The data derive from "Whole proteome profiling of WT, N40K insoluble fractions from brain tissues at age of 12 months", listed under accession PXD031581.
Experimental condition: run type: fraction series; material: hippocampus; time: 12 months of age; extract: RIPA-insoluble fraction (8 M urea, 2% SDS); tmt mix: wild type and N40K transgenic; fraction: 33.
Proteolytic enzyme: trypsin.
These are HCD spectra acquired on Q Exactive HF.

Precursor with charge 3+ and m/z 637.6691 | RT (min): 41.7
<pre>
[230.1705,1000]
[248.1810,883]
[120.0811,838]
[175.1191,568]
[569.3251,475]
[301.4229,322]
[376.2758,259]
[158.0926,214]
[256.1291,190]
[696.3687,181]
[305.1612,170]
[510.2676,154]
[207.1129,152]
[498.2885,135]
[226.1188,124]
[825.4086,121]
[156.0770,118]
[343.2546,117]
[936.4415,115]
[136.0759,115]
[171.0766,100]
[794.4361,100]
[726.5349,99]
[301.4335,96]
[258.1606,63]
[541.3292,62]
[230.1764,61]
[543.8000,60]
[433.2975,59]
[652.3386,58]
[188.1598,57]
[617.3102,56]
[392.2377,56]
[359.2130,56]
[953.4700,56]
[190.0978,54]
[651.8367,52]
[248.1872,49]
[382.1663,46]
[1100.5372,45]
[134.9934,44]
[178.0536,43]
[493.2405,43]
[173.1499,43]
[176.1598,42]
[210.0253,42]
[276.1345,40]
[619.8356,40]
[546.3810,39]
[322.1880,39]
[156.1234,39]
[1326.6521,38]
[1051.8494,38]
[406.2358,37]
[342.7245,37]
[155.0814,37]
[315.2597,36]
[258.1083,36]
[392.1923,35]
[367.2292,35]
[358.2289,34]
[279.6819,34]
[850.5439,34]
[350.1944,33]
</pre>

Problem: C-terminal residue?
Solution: Arginine [R].

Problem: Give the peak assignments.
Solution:
120.0811	immonium F
158.0926	y1-NH3
175.1191	y1
226.1188	internal PQ
230.1705	whole tag
258.1083	internal QE
258.1606	b2++
276.1345	internal QF
305.1612	y2-NH3
322.1880	y2
359.2130	b1
392.1923	y3-NH3
406.2358	b5++
493.2405	y4-NH3
498.2885	b2-NH3
510.2676	y4
543.8000	b7++
569.3251	b3-NH3
651.8367	b9++
652.3386	b9++ isotope
696.3687	y6
794.4361	b5-NH3
825.4086	y7
936.4415	y8-NH3
953.4700	y8
1100.5372	y9

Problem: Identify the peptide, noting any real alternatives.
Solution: [TMT6plex]-ERAPQFQESVTSFR (high)

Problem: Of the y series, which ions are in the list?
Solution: y1, y2, y4, y6, y7, y8 and y9.

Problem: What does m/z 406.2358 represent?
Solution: Identity of m/z 406.2358: b5++ - the first 5 residues (ERAPQ), charge 2+.